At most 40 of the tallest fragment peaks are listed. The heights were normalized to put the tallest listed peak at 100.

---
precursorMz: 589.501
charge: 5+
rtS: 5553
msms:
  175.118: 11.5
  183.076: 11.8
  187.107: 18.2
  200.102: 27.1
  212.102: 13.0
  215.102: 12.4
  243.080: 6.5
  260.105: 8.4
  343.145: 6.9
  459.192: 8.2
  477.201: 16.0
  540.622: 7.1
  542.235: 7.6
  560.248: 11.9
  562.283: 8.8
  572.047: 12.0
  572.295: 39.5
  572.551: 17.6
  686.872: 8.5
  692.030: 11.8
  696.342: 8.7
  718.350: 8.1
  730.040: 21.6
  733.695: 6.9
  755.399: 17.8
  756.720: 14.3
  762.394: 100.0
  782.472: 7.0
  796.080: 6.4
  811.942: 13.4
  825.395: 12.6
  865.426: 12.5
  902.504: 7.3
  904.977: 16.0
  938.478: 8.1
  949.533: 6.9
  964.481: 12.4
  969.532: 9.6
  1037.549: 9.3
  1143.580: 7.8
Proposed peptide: AQMQTVPNAGHWIHADRPQDFIAAIR [0.90]
Formula: C130H199N41O36S | Calculated mass: 2942.4722 Da | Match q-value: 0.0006 | Protein match: sn-1-specific diacylglycerol lipase ABHD11 (ABHD11, Q8NFV4) | Neutral mass: 2942.469 Da
Marked peaks: 175.118 y1, 686.872 y12 2+, 755.399 y13 2+, 811.942 y14 2+, 904.977 y15 2+, 1037.549 y18 2+, 692.030 y18 3+, 730.040 y19 3+, 762.394 y20 3+, 200.102 b2, 560.248 b5, 183.076 b2-NH3, 542.235 b5-H2O, 212.102 internal PN, 260.105 internal QM

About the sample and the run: The sample was taken from Homo sapiens. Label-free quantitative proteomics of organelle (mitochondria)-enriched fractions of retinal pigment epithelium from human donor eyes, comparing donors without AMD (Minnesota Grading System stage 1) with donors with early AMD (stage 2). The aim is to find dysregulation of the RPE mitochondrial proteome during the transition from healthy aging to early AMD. Conditions of this sample: material: retinal pigment epithelium, organelle-enriched fraction; clinical group: early AMD (Minnesota Grading System stage 2). Cleaved with trypsin. Measurements were performed with Orbitrap Fusion Lumos as the instrument.